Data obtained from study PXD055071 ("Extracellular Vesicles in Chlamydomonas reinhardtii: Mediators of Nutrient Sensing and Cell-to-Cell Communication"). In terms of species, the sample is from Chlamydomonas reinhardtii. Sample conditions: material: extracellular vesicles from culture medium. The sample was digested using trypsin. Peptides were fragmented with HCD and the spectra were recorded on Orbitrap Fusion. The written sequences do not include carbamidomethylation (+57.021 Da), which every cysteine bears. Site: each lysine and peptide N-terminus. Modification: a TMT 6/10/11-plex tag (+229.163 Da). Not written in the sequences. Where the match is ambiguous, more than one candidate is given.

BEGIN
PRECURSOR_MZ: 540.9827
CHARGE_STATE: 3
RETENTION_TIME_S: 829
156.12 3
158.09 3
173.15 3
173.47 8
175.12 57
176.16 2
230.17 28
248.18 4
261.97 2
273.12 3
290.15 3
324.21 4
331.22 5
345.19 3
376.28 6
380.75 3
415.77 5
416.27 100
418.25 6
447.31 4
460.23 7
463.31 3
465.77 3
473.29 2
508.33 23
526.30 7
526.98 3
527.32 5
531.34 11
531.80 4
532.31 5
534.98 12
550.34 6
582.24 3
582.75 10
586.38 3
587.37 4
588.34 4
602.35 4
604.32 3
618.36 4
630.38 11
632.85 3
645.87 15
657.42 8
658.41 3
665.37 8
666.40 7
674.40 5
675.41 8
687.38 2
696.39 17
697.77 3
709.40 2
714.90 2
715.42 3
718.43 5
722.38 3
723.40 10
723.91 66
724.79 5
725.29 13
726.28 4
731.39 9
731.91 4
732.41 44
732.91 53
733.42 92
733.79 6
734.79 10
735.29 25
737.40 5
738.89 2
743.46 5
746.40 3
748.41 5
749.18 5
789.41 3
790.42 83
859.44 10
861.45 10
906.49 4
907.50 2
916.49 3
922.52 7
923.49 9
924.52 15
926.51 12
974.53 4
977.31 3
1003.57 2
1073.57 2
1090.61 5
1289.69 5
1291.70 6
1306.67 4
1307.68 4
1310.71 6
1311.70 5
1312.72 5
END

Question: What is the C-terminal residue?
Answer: Arginine [R].

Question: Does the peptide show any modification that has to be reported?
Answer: No.

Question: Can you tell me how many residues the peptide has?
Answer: It contains 11 residues.

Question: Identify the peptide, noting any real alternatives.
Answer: TSLSGDALKDR
Confidence in the match: 99%

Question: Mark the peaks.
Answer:
m/z 175.12: y1 +R
m/z 290.15: y2 +D
m/z 324.21: y3^2 +K
m/z 380.75: y4^2 +L
m/z 416.27: y5^2 +A
m/z 1003.57: y7 +GD
m/z 1090.61: y8 +S
m/z 602.35: y9^2 +L
m/z 645.87: y10^2 +S
m/z 331.22: b1 +T
m/z 418.25: b2 +S
m/z 531.34: b3 +L
m/z 618.36: b4 +S
m/z 790.42: b6 +GD
m/z 861.45: b7 +A
m/z 974.53: b8 +L
m/z 666.40: b9^2 +K
m/z 723.91: b10^2 +D
m/z 158.09: y1-17
m/z 273.12: y2-17
m/z 630.38: y3-17
m/z 743.46: y4-17
m/z 1073.57: y8-17
m/z 714.90: b10-18^2
m/z 534.98: precursor-18^3
m/z 473.29: internal KD
m/z 657.42: internal DALK
m/z 230.17: whole tag

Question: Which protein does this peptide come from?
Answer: Chitinase (CHLRE_10g458350v5, A0A2K3DBP7), residues 3306 to 3316.